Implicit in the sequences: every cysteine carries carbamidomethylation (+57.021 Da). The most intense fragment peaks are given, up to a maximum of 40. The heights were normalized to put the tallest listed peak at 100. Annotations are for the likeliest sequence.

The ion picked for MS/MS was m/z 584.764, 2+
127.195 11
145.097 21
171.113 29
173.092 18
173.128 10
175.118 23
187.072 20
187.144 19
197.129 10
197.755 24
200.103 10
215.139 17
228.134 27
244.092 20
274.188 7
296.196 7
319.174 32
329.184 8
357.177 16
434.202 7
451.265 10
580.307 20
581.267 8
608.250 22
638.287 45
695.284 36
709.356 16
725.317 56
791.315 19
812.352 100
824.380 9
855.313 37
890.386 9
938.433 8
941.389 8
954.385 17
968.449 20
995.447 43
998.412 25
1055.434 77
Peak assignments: 175.12: y1 | 319.17: y3 | 434.20: y4 | 581.27: y5 | 638.29: y6 | 725.32: y7 | 812.35: y8 | 941.39: y9 | 998.41: y10 | 1055.43: y11 | 171.11: b2 | 228.13: b3 | 357.18: b4 | 329.18: a4 | 187.07: internal-GE | 244.09: internal-GGE
Top candidate: LGGESSGFDSGR
Match confidence: 99%
Explained intensity: 54%; Residues the ladder does not order: S10-G11

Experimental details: enzyme=trypsin. The experiment used HCD for fragmentation.